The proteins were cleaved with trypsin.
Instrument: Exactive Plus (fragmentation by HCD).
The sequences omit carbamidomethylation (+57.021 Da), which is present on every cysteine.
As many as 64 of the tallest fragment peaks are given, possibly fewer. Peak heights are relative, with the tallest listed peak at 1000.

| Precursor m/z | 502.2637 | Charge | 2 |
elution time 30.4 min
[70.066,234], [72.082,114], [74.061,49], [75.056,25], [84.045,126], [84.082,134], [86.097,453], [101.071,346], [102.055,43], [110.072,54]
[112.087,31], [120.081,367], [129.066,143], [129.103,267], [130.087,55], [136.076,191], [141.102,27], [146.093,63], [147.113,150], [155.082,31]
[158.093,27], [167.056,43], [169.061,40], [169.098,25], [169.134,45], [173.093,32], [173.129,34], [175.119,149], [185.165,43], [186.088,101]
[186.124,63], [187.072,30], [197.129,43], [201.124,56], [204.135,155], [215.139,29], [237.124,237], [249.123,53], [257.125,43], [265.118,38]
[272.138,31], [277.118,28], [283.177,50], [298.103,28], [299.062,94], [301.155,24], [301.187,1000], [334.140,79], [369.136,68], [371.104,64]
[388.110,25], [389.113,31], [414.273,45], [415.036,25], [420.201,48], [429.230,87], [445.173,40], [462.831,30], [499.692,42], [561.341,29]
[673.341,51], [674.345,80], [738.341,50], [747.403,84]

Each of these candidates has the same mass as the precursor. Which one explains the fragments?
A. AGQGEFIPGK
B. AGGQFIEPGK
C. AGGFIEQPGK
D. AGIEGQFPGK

The answer is A. The b and y ions that match come to 8 for A, 5 for B, 5 for C and 4 for D.

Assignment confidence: 99%
Fragment assignments:
* 147.113 = y1
* 204.135 = y2
* 301.187 = y3
* 414.273 = y4
* 561.341 = y5
* 747.403 = y7
* 129.066 = b2
* 257.125 = b3
* 129.103 = y1-H2O
* 130.087 = y1-NH3
* 186.124 = y2-H2O
* 283.177 = y3-H2O
* 429.230 = y8-H2O++
* 101.071 = a2
* 155.082 = int(PG)
* 158.093 = int(GQ-CO)
* 169.061 = int(GE-H2O)
* 186.088 = int(GQ)
* 187.072 = int(GE)
* 249.123 = int(EF-CO)
* 277.118 = int(EF)
* 334.140 = int(GEF)
* 70.066 = imm(P)
* 84.045 = imm(E-H2O)
* 84.082 = imm(K-NH3)
* 86.097 = imm(L/I)
* 102.055 = imm(E)
* 120.081 = imm(F)